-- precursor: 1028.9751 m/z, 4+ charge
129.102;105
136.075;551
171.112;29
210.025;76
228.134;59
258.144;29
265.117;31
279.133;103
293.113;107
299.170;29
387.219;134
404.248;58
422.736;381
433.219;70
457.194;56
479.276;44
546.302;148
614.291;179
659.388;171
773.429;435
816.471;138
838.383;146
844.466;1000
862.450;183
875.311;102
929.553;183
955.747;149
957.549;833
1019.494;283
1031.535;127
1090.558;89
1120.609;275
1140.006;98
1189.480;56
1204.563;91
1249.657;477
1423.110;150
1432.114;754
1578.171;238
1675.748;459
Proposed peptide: RFEIINAIYEPTEEEC(+57.02)EWKPDEEDEVSEELKEK 0.90
Modifications: carbamidomethylation on C16 | Error: -0.5 ppm | Share of listed intensity explained: 73% | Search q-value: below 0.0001 | From protein: Nucleosome assembly protein 1-like 1 (Nap1l1, P28656) | Residues: 117-149 | Taxon: Mus musculus | Measured neutral mass: 4111.871 Da | Order taken from the database: R1-E3, P11-E15, C16-K19, P20-D24, E25-V26, S27-L30, K31-K33
Fragment assignments: {"b7": 844.466, "b8": 957.549, "Imm-Y": 136.075, "b10": 1249.657, "y14": 1675.748, "b6": 773.429, "b7++": 422.736, "b9": 1120.609, "y7": 862.450, "a8": 929.553, "b5": 659.388, "b4": 546.302, "y14++": 838.383, "a7": 816.471, "b6++": 387.219, "int. YE": 293.113, "y1-H2O": 129.102, "y18++": 1140.006, "y9": 1090.558, "b3": 433.219, "int. IN": 228.134, "y3": 404.248, "int. EPTE": 457.194, "b8++": 479.276, "int. YE-CO": 265.117, "y2-H2O": 258.144, "int. INA": 299.170}

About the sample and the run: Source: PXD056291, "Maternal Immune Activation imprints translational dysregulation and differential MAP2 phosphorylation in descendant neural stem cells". Source organism: Mus musculus. Recorded for this sample: material: neural stem cell line from fetal forebrain. Peptides were produced with trypsin as the protease. Instrument of acquisition: Q Exactive.